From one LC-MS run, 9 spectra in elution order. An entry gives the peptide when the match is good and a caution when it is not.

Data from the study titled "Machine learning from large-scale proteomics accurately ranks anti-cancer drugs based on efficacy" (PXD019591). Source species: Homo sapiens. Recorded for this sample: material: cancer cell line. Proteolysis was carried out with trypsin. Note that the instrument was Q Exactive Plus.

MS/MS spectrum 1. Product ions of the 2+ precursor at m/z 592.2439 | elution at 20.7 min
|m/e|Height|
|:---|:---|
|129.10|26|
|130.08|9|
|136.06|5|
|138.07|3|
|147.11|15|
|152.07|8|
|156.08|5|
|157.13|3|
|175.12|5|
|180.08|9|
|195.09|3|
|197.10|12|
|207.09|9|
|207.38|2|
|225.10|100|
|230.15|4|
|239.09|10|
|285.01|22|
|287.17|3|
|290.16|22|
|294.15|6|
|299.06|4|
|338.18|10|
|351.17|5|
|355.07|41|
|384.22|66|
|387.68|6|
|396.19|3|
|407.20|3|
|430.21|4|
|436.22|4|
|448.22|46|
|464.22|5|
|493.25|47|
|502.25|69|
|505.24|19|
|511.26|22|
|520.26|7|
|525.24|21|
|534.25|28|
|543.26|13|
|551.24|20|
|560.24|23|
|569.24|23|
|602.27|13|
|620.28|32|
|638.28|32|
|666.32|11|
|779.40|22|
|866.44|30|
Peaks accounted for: y1 (147.11), y2 (294.15), y3 (351.17), y4 (448.22), b2 (225.10), b3 (338.18), y1-H2O (129.10), y1-NH3 (130.08), y2-CH4SO (230.15), y3-CH4SO (287.17), y4-CH4SO (384.22), y4-H2O (430.21), b2-H2O (207.09), b4-H3PO4 (407.20), b5-H3PO4 (464.22), b7-H3PO4 (638.28), a2 (197.10), parent-H3PO4++ (543.26), parent-CH4SO++ (560.24)
Possible sequences:
#1 HSLS[+79.9663]GSSPGM[+15.9949]K (prob. 0.60)
#2 HSLSGSS[+79.9663]PGM[+15.9949]K (prob. 0.30)
#3 HSLSGS[+79.9663]SPGM[+15.9949]K (prob. 0.10)

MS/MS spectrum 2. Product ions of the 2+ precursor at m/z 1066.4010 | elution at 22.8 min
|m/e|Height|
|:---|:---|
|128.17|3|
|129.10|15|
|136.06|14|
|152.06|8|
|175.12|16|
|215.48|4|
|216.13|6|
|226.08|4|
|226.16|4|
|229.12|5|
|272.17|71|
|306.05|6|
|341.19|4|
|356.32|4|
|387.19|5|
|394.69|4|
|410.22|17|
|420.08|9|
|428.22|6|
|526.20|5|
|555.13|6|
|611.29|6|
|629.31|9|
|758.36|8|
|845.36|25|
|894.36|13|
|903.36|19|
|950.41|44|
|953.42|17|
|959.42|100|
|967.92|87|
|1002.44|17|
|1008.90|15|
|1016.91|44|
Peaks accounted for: y1 (175.12), y2 (272.17), y4 (526.20), b2 (229.12), b4 (387.19), b7 (758.36), b9 (1002.44), y3-H3PO4 (341.19), y4-H3PO4 (428.22), y8-H3PO4 (903.36)
Possible sequences:
#1 IDASKNEEDEGHS[+79.9663]NSS[+79.9663]PR (prob. 0.90)
#2 IDASKNEEDEGHSNS[+79.9663]S[+79.9663]PR (prob. 0.05)
Monoisotopic mass: 2130.7893 Da
Error: -0.8 ppm

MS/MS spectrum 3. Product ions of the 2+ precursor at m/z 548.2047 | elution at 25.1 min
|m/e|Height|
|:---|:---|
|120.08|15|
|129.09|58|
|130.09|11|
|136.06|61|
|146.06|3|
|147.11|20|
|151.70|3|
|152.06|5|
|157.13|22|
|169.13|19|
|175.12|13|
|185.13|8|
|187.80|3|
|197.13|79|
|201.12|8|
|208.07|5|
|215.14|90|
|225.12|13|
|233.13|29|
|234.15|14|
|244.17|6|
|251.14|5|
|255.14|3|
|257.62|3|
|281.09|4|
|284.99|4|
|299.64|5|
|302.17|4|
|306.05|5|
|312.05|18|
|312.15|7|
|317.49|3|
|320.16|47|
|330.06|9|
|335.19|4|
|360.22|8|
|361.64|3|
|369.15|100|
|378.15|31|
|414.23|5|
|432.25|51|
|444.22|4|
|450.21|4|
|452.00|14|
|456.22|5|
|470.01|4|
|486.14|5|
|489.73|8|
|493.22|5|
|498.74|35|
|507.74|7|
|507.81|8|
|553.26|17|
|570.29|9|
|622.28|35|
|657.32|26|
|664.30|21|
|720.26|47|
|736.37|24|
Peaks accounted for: y1 (147.11), y2 (234.15), y3 (335.19), y4 (432.25), y1-NH3 (130.09), y4-H2O (414.23), y5-H3PO4++ (251.14), y7-H3PO4++ (378.15), b2-H2O (225.12), b3-H3PO4 (312.15), a2 (215.14)
Possible sequences:
#1 EIS[+79.9663]SS[+79.9663]PTSK (prob. 0.55)
#2 EISS[+79.9663]S[+79.9663]PTSK (prob. 0.20)
#3 EIS[+79.9663]S[+79.9663]SPTSK (prob. 0.20)

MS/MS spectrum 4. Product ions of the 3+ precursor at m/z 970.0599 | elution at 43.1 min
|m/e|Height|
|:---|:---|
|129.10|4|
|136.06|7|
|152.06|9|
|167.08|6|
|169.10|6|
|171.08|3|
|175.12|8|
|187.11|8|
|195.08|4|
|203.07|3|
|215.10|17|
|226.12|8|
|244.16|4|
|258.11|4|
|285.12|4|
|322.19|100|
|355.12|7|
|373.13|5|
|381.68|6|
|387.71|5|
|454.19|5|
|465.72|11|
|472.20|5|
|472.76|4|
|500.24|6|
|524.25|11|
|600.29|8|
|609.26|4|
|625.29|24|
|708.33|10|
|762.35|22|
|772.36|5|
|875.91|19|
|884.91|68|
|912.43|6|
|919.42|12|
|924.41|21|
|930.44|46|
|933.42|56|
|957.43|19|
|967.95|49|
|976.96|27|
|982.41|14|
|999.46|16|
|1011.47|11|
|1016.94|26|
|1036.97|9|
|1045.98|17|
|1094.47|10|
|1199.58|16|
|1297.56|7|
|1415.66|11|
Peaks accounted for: y1 (175.12), y2 (322.19), y4 (524.25), y5 (625.29), y6 (762.35), y6++ (381.68), y8 (930.44), y8++ (465.72), y11 (1297.56), b2 (215.10), y8-H2O (912.43), y9-H3PO4 (999.46), y9-H3PO4++ (500.24), y11-H3PO4 (1199.58), y11-H3PO4++ (600.29), y13-H3PO4 (1415.66), y13-H3PO4++ (708.33), y14-H3PO4++ (772.36), y16-H3PO4++ (884.91), y18-H3PO4++ (976.96), y18-H2O++ (1016.94), b5-H2O (472.20), a2 (187.11), int. PA (169.10), int. DS (203.07), int. PQ (226.12), int. PAHTSD (609.26)
Possible sequences:
#1 VDSSTNSS[+79.9663]PSPQQSESLS[+79.9663]PAHTSDFR (prob. 0.40)
#2 VDSSTNSSPS[+79.9663]PQQSESLS[+79.9663]PAHTSDFR (prob. 0.30)
#3 VDSSTNS[+79.9663]SPSPQQSESLS[+79.9663]PAHTSDFR (prob. 0.10)
#4 VDSS[+79.9663]TNSSPSPQQSESLS[+79.9663]PAHTSDFR (prob. 0.10)

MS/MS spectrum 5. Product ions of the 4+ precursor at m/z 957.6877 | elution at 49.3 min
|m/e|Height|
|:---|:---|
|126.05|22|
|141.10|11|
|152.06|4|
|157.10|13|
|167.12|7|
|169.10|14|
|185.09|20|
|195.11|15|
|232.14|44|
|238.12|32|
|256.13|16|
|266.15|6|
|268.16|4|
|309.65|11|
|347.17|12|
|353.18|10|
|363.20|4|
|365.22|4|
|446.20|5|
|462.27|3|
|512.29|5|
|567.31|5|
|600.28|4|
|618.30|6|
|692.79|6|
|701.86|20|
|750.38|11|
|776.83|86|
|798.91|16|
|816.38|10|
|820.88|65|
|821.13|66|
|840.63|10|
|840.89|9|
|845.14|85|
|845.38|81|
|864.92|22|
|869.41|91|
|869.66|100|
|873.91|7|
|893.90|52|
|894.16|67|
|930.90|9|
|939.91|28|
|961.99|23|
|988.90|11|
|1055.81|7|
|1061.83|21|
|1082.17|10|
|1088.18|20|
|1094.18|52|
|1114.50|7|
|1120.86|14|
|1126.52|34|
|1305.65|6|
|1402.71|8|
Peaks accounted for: y2 (232.14), y3 (347.17), y5 (618.30), y5++ (309.65), y8++ (446.20), y13++ (692.79), y15++ (776.83), y19++ (988.90), y35++++ (893.90), b2 (185.09), b3 (256.13), b4 (353.18), y5-H2O (600.28), y19-H3PO4++ (939.91), b3-H2O (238.12), a2 (157.10), int. PAP (266.15), int. PAV (268.16), int. PAPP (363.20), int. PPAV (365.22), int. PPPAV (462.27), int. PPAVF (512.29), y35++++ M+1 (894.16)
Possible sequences:
#1 SPAPPPPAVFPAARPEPGDGLSS[+79.9663]PAGGSYETGDRDDGR (prob. 0.70)
#2 SPAPPPPAVFPAARPEPGDGLS[+79.9663]SPAGGSYETGDRDDGR (prob. 0.20)

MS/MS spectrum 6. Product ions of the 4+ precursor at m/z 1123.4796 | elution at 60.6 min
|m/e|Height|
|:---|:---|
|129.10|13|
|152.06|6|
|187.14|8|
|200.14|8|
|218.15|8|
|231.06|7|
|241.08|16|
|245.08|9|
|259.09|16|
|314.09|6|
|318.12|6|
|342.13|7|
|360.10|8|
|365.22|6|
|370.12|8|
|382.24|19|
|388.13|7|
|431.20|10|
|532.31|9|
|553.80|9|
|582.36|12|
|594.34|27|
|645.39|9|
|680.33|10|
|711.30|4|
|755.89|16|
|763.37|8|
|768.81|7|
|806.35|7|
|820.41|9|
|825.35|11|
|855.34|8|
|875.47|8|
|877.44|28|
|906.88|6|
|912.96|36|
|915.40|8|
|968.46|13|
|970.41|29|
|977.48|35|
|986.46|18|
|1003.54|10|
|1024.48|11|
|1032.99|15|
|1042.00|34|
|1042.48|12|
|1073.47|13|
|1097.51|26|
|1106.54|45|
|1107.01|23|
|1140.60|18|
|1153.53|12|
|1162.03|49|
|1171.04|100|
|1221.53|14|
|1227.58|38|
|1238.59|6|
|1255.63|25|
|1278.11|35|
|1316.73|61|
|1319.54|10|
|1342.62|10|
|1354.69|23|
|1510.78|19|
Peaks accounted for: y2 (218.15), y5 (532.31), y6 (645.39), y8 (875.47), y9 (1003.54), y10 (1140.60), y11 (1255.63), y12 (1354.69), y14 (1510.78), y14++ (755.89), y15++ (820.41), y16++ (877.44), y17++ (912.96), y18++ (977.48), y19++ (1042.00), y21++ (1171.04), y22++ (1227.58), y23++ (1278.11), y24++ (1342.62), b2 (200.14), b6 (680.33), y1-H2O (129.10), y11-NH3 (1238.59), y18-H2O++ (968.46), y19-H2O++ (1032.99), y20-H2O++ (1097.51), y21-H2O++ (1162.03), b4-H3PO4 (382.24), b6-H3PO4 (582.36), b7-H3PO4 (763.37), b11-H3PO4 (1221.53), b15-H3PO4++ (855.34), int. DD (231.06), int. EE-H2O (241.08), int. DE (245.08), int. EE (259.09), int. DDE (360.10), int. EEE-H2O (370.12), int. EEE (388.13)
Possible sequences:
#1 KAS[+79.9663]ISLT[+79.9663]DDEVDDEEETIEEEEANEGVVDHQTELSNLAK (prob. 0.65)
#2 KASIS[+79.9663]LT[+79.9663]DDEVDDEEETIEEEEANEGVVDHQTELSNLAK (prob. 0.30)

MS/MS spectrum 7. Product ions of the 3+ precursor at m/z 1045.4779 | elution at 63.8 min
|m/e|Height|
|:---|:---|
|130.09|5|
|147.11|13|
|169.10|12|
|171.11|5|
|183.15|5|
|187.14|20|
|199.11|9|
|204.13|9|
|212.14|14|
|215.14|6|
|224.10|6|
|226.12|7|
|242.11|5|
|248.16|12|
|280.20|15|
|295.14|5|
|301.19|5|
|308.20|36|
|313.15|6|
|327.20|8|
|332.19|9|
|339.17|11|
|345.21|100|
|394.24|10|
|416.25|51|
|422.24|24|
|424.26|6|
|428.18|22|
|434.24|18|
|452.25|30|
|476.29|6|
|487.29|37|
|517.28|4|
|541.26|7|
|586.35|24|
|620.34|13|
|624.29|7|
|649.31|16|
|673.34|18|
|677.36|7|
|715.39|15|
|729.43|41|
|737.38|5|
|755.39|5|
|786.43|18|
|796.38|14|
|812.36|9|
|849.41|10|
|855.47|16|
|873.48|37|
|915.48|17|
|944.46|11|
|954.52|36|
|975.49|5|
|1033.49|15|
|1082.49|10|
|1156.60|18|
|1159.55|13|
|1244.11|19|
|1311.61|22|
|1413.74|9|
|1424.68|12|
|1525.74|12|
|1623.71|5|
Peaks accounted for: y1 (147.11), y2 (248.16), y3 (345.21), y4 (416.25), y5 (487.29), y6 (586.35), y7 (715.39), y8 (786.43), y9 (915.48), b3 (242.11), b4 (339.17), b5 (452.25), b7 (620.34), b8 (677.36), b10 (873.48), b15 (1413.74), y1-NH3 (130.09), y3-H2O (327.20), y15-H3PO4 (1623.71), y15-H3PO4++ (812.36), y20-H3PO4++ (1082.49), b3-H2O (224.10), b5-H2O (434.24), b10-H2O (855.47), a5 (424.26), int. VA (171.11), int. IT-CO (187.14), int. PT (199.11), int. IT (215.14), int. PAG (226.12), int. PSQ-H2O (295.14), int. PPL (308.20), int. PSQ (313.15), int. PAGPV (422.24), int. PSQD (428.18), int. PPLPA (476.29), int. PSQDI (541.26), int. PVPSQD (624.29)
Possible sequences:
#1 GSPPLPAGPVPSQDITLS[+79.9663]S[+79.9663]EEEAEVAAPTK (prob. 0.65)
#2 GSPPLPAGPVPSQDIT[+79.9663]LSS[+79.9663]EEEAEVAAPTK (prob. 0.20)
#3 GSPPLPAGPVPSQDIT[+79.9663]LS[+79.9663]SEEEAEVAAPTK (prob. 0.10)

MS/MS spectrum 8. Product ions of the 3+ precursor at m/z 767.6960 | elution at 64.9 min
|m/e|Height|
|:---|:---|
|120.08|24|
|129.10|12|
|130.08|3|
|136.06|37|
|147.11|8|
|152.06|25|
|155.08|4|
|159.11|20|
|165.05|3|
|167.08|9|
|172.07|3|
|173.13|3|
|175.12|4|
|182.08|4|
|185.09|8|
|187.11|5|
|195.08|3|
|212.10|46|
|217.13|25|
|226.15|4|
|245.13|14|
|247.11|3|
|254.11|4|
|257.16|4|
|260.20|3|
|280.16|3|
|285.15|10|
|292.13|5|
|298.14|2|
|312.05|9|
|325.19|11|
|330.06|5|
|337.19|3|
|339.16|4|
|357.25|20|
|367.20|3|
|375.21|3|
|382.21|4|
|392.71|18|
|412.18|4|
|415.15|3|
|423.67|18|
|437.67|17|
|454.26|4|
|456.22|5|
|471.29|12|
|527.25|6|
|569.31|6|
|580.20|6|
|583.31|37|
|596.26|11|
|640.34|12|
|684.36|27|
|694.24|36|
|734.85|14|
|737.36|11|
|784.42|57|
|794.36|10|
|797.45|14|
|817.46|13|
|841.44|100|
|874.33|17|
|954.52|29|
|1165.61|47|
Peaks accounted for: y1 (147.11), y2 (260.20), y3 (357.25), y4 (471.29), y7 (784.42), y7++ (392.71), y8 (841.44), y9 (954.52), y11 (1165.61), y11++ (583.31), b5 (580.20), b6 (694.24), y1-H2O (129.10), y1-NH3 (130.08), y4-NH3 (454.26), b2-H3PO4 (167.08), b3-H3PO4 (254.11), b4-H3PO4 (367.20), b6-H3PO4 (596.26), b8-H3PO4 (794.36), b8-H2O (874.33), int. GP (155.08), int. PS (185.09), int. NP (212.10), int. PF-CO (217.13), int. PF (245.13), int. NLG (285.15), int. PNL (325.19), int. PNLG (382.21), int. PFPN (456.22), int. PFPNL (569.31), Imm-F (120.08)
Possible sequences:
#1 S[+79.9663]PSLDNPTPFPNLGPSENPLK (prob. 0.65)
#2 SPS[+79.9663]LDNPTPFPNLGPSENPLK (prob. 0.30)

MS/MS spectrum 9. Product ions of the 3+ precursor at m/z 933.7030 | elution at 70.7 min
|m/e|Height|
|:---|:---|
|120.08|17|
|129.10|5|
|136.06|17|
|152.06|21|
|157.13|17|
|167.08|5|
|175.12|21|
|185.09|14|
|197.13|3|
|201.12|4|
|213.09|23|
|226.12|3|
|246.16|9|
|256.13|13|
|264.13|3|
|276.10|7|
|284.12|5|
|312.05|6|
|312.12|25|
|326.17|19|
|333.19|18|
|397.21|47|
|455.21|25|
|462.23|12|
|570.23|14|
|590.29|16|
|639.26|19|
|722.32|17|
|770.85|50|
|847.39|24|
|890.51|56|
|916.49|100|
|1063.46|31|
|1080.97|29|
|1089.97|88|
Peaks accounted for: y1 (175.12), y3 (333.19), y4 (462.23), y5 (590.29), y7 (847.39), y9 (1063.46), b3 (312.12), y13-H3PO4++ (722.32), y14-H3PO4++ (770.85), a2 (213.09), a3 (284.12), int. IPD (326.17), int. AIPD (397.21), int. PDLE (455.21), int. PDLED (570.23)
Possible sequences:
#1 [-17.0265]-QEAIPDLEDS[+79.9663]PPVS[+79.9663]DSEEQQESAR (prob. 0.80)
#2 [-17.0265]-QEAIPDLEDS[+79.9663]PPVSDS[+79.9663]EEQQESAR (prob. 0.10)